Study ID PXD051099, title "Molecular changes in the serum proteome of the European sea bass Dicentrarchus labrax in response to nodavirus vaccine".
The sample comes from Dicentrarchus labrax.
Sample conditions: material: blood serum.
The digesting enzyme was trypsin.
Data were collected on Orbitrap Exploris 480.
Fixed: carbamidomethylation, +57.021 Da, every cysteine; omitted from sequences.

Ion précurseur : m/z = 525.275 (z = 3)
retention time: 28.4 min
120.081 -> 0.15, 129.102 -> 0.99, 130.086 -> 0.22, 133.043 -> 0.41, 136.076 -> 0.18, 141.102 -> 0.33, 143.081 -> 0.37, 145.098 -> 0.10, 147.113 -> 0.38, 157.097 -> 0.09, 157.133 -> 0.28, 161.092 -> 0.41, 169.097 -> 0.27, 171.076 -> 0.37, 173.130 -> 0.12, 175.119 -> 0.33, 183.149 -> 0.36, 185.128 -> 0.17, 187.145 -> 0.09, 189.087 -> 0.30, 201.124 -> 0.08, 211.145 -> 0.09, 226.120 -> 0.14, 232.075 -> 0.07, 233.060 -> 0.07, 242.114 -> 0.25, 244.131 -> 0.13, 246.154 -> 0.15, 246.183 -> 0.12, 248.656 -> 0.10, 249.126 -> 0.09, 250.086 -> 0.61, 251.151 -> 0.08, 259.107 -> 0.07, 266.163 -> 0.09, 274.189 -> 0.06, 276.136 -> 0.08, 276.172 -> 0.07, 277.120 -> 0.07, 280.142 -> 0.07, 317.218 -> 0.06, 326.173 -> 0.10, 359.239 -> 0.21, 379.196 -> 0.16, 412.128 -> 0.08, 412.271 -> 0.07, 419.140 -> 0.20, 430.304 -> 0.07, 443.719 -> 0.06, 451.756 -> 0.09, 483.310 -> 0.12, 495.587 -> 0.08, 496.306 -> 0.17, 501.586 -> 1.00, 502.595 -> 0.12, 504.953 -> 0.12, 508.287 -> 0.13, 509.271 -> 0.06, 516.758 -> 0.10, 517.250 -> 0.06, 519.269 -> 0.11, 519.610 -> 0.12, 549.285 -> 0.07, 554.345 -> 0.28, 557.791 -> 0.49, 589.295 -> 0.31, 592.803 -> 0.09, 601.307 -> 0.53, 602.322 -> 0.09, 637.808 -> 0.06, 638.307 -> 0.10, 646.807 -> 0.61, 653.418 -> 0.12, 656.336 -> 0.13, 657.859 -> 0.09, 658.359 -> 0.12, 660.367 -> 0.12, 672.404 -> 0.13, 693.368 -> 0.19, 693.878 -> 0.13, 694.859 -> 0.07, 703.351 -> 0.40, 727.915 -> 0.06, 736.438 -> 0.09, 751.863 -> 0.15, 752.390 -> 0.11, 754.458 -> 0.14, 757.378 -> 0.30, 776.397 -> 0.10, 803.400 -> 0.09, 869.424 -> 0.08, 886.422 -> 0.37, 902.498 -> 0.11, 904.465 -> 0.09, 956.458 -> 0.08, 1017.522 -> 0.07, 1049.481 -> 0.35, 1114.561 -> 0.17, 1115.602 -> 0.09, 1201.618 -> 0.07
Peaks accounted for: 147.113 -> y1 +K, 246.183 -> y2 +V, 317.218 -> y3 +A, 430.304 -> y4 +I, 660.367 -> y6 +N[+0.9840]D, 902.498 -> y8 +NK, 451.756 -> y8++, 1017.522 -> y9 +D, 509.271 -> y9++, 1114.561 -> y10 +P, 557.791 -> y10++, 1201.618 -> y11 +S, 601.307 -> y11++, 657.859 -> y12++ +I, 693.368 -> y13++ +A, 189.087 -> b2 +ST, 129.102 -> y1-H2O, 130.086 -> y1-NH3, 549.285 -> y10-NH3++, 592.803 -> y11-NH3++, 171.076 -> b2-H2O, 242.114 -> b3-H2O, 161.092 -> a2, 519.269 -> precursor-H2O+++, 658.359 -> y12++ M+1
Matches:
1. STAISPDNKN[+0.9840]DIAVK (confidence 80%)
2. STAISPDN[+0.9840]KNDIAVK (confidence 15%)
Protein: EGF-like domain-containing protein (LOC127374539, A0A8C4H5Z3); Protein positions: 301-315; Observed mass: 1572.803 Da